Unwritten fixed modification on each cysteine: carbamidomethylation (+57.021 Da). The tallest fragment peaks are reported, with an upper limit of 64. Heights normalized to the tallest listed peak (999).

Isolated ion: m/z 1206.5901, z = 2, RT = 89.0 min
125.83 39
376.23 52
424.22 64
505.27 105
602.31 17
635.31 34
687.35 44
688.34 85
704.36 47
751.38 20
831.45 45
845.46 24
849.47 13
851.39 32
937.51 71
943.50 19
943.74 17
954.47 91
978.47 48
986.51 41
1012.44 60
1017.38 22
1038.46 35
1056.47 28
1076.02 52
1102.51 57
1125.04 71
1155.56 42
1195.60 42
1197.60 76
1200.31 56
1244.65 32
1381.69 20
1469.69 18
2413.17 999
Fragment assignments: 376.23 b3+; 505.27 b4+; 602.31 b5+; 687.35 y7+; 943.50 b8+; 954.47 y18++; 978.47 y10+; 1197.60 p-H2O++; 1469.69 y14+
Hits: {"YVLEPEVLFQTDGSFSPGPMAK": "highly likely, 90%"}
Chemical formula: C111H166N24O34S; Calculated mass: 2411.1719 Da; Error: -2.6 ppm; Matched intensity: 19%; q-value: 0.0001; Source protein: UDP-glucose ceramide glucosyltransferase-like 1 (UGGT1, A0A674F3N0)

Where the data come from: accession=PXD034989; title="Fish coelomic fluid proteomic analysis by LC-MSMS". The proteins underwent trypsin digestion. Mass spectrometer used: timsTOF Pro.